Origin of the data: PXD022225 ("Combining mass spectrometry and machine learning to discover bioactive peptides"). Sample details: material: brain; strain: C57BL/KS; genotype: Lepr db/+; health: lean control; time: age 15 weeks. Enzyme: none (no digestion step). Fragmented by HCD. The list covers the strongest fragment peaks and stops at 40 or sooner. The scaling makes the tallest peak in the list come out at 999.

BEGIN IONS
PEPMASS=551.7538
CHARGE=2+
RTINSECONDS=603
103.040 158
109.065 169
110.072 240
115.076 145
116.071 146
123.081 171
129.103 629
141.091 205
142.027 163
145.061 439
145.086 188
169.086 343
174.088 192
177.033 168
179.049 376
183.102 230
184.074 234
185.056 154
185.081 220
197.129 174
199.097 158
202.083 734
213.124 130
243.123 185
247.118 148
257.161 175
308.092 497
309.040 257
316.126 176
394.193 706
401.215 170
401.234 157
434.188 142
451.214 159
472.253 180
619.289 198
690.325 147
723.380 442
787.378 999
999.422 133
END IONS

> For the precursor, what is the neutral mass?
By the relation M = (m/z − 1.00728) × 2, M is 1101.493 Da.

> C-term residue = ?
Glutamate, E.

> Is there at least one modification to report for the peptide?
Yes, this peptide carries oxidation on M6.

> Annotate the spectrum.
401.215 y3 | 472.253 y4 | 619.289 y5 | 690.325 y6 | 787.378 y7 | 394.193 y7(2+) | 451.214 y8(2+) | 202.083 b2 | 316.126 b3 | 723.380 y7-CH4SO | 184.074 b2-H2O | 185.056 b2-NH3 | 174.088 a2

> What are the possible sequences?
NSNPAM[+15.9949]APRE
Estimated probability: 99%